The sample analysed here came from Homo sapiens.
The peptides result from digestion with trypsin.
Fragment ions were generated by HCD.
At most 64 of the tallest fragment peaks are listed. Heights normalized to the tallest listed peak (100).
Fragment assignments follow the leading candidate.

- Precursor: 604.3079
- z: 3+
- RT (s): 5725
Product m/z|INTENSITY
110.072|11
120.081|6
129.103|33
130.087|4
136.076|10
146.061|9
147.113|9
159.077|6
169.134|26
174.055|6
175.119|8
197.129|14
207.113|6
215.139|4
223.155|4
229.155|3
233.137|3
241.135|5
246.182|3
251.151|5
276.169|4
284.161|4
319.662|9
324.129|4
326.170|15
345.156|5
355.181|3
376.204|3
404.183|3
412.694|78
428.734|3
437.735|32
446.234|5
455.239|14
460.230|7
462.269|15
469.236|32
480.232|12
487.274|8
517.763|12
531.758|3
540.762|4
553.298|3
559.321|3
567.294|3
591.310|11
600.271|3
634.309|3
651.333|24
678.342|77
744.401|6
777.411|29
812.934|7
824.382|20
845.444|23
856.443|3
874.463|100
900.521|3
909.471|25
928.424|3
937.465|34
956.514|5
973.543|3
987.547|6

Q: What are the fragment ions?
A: y1 +R = 175.119; y2 +T = 276.169; y4 +SV = 462.269; y5 +E = 591.310; y6 +S = 678.342; y7 +V = 777.411; y8 +P = 874.463; y8 2+ = 437.735; y9 +L = 987.547; y13 2+ = 744.401; y14 2+ +H = 812.934; b3 +DAH = 324.129; b4 +R = 480.232; b6 +PG = 634.309; b7 +W[+3.9949] = 824.382; b7 2+ = 412.694; b8 +L = 937.465; b8 2+ = 469.236; b9 2+ +P = 517.763; b10 2+ +V = 567.294; y8-H2O 2+ = 428.734; b7-NH3 2+ = 404.183; b8-H2O 2+ = 460.230; a2 = 159.077; a8 = 909.471; internal PV-CO = 169.134; internal PV = 197.129; internal PVS = 284.161; internal PGW[+3.9949] = 345.156; imm H = 110.072

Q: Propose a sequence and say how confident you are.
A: DAHRPGW[+3.9949]LPVSESVTR
Confidence: strong, 90%

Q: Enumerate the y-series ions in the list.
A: y1, y2, y4, y5, y6, y7, y8, y9, y13 and y14.

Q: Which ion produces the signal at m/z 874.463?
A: The peak at m/z 874.463 comes from y8, that is, the last 8 residues (PVSESVTR), charge 1+.

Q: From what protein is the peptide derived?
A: Titin (TTN, Q8WZ42), residues 30800 to 30815.